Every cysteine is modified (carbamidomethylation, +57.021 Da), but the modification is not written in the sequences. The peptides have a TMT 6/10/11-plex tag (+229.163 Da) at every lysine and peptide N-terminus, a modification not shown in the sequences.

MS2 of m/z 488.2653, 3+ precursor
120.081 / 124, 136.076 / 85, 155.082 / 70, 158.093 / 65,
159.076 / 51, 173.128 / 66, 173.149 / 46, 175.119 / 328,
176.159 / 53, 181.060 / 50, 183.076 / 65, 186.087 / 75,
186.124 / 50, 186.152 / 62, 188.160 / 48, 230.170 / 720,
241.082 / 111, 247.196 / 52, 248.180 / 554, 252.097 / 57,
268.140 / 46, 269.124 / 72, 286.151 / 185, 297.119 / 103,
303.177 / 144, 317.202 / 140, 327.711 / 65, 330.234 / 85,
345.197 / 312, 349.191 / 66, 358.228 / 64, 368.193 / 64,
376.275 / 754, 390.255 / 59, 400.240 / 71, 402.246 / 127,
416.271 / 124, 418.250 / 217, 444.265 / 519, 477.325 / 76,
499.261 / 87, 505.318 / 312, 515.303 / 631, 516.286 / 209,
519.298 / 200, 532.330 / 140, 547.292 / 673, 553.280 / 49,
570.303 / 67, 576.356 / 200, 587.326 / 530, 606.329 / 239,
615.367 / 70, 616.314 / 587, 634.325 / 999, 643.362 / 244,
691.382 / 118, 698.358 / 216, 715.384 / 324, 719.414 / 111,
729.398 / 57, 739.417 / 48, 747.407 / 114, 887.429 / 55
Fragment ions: y(1) +K 376.28 | y(2) +E 505.32 | y(3) +A 576.36 | y(4) +D 691.38 | b(1) +D 345.20 | b(2) +V 444.27 | b(3) +A 515.30 | b(4) +Q 643.36 | b(6) +ED 887.43 | a(1) 317.20 | a(2) 416.27 | a(4) 615.37 | intact tag 230.17
Ranked matches:
  DVAQEDAEK (firm, 99%)
Mods: only the fixed ones; Calculated mass: 1461.7717 Da; Bonds covered: 8 of 8; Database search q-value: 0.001; From protein: Ral GTPase-activating protein subunit alpha-2 (RALGAPA2, Q2PPJ7); Organism: Homo sapiens
Probably mixed in: STESLQANVQR/3 at m/z 487.93, with y(1) 175.12 | y(2) 303.18 | y(3) 402.25 | b(2) 418.25 | y(4) 516.29 | b(3) 547.29 | y(5) 587.33 | b(4) 634.33 | y(6) 715.38 | b(5) 747.41

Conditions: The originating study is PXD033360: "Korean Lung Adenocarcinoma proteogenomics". In terms of species, the sample is from Homo sapiens. The enzyme used for digestion was trypsin. Peptides were fragmented with HCD and the spectra were recorded on Q Exactive.